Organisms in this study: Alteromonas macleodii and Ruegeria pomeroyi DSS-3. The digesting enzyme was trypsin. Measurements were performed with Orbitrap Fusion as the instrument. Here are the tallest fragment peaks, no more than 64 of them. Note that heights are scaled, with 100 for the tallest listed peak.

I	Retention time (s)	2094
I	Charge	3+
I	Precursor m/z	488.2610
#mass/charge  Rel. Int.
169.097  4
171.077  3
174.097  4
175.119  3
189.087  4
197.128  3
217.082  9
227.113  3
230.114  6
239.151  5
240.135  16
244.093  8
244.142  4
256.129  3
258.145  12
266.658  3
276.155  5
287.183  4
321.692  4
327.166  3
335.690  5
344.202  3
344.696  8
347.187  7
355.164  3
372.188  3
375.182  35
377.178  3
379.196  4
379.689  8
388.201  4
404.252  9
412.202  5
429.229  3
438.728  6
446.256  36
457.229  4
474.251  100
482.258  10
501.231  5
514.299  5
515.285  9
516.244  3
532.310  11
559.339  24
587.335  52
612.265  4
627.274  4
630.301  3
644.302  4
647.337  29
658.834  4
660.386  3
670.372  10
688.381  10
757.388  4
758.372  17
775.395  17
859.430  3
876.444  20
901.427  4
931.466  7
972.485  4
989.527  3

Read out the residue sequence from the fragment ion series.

Neutral mass 1461.761 Da (precursor m/z 488.2610, 3+).

y series, reading in from the C-terminus, initial value water plus a proton (19.018):
y2 276.155: +257.137 = a gap that may be E + K, or R + T (this step gives no order)
y3 404.252: +128.097 = K
y4 532.310: +128.058 = Q
y5 647.337: +115.027 = D
y6 775.395: +128.058 = Q
y7 876.444: +101.049 = T
y8 989.527: +113.083 = L/I
From the final y ion to the full peptide (MH+): 473.24 = a gap that this step does not resolve

b series, read from the N-terminus, starting from a proton (1.007):
b2 244.142: +243.135 = a gap that may be D + K, or R + S (this step gives no order)
b3 375.182: +131.040 = M
b4 474.251: +99.069 = V
b5 587.335: +113.084 = L/I
b6 688.381: +101.046 = T
b8 931.466: +243.085 = a gap that may be D + Q, or E + N, or G + W (this step gives no order)

These singly charged ions give only part of the sequence: (243.135 Da)MVLTQDQK(257.137 Da). Mass does not tell L from I, so L stands for either.

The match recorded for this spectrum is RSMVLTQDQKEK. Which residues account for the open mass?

RS weighs 243.133, for the gap of 243.135.
EK weighs 257.138, for the gap of 257.137.
The whole peptide comes to 1461.761 Da, against 1461.761 measured.

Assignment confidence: 99%
Assigned peaks:
| m/z | ion |
|---|---|
| 227.113 | b2-17 |
| 230.114 | int. TQ |
| 244.093 | int. QD |
| 244.142 | b2 |
| 258.145 | y2-18 |
| 266.658 | y4^2+ |
| 276.155 | y2 |
| 335.690 | b6-18^2+ |
| 344.202 | int. MVL |
| 344.696 | b6^2+ |
| 347.187 | a3 |
| 372.188 | int. DQK |
| 375.182 | b3 |
| 379.196 | y6-18^2+ |
| 379.689 | y6-17^2+ |
| 388.201 | y6^2+ |
| 404.252 | y3 |
| 438.728 | y7^2+ |
| 446.256 | a4 |
| 474.251 | b4 |
| 482.258 | precursor-18^3+ |
| 501.231 | int. DQKE |
| 514.299 | y4-18 |
| 515.285 | y4-17 |
| 532.310 | y4 |
| 559.339 | a5 |
| 587.335 | b5 |
| 647.337 | y5 |
| 658.834 | b11^2+ |
| 660.386 | a6 |
| 670.372 | b6-18 |
| 688.381 | b6 |
| 757.388 | y6-18 |
| 758.372 | y6-17 |
| 775.395 | y6 |
| 876.444 | y7 |
| 931.466 | b8 |
| 989.527 | y8 |